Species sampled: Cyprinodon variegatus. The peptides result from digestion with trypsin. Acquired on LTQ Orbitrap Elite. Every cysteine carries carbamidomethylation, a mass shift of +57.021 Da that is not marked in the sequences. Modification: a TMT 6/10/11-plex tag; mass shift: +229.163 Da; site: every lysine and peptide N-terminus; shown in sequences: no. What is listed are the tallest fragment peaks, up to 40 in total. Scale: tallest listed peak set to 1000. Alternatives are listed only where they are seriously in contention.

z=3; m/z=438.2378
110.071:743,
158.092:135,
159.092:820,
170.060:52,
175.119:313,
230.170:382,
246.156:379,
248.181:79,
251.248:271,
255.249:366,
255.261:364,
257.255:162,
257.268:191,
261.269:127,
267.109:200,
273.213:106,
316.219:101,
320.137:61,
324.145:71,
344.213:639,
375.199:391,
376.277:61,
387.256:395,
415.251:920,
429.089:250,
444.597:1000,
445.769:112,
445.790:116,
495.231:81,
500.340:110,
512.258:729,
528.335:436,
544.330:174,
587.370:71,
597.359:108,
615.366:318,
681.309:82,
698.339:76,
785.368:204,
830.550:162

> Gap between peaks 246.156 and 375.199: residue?
The two peaks differ by 129.043; this matches glutamate (E), residue mass 129.043.

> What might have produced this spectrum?
NALSWHEAR
Match probability: 99%

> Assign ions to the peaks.
110.07 is immonium H | 158.09 is y1-NH3 | 159.09 is immonium W | 175.12 is y1 | 230.17 is whole tag | 246.16 is y2 | 267.11 is internal HE | 316.22 is a1 | 324.15 is internal WH | 344.21 is b1 | 375.20 is y3 | 387.26 is a2 | 415.25 is b2 | 495.23 is y4-NH3 | 500.34 is a3 | 512.26 is y4 | 528.34 is b3 | 587.37 is a4 | 597.36 is b4-H2O | 615.37 is b4 | 681.31 is y5-NH3 | 698.34 is y5 | 785.37 is y6

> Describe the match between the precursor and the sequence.
+2.2 ppm, based on a calculated m/z of 438.2368.

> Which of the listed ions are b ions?
b1, b2, b3 and b4.

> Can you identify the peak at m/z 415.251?
The signal at m/z 415.251 corresponds to b2, namely the first 2 residues (NA), charge 1+.

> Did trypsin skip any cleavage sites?
None were missed.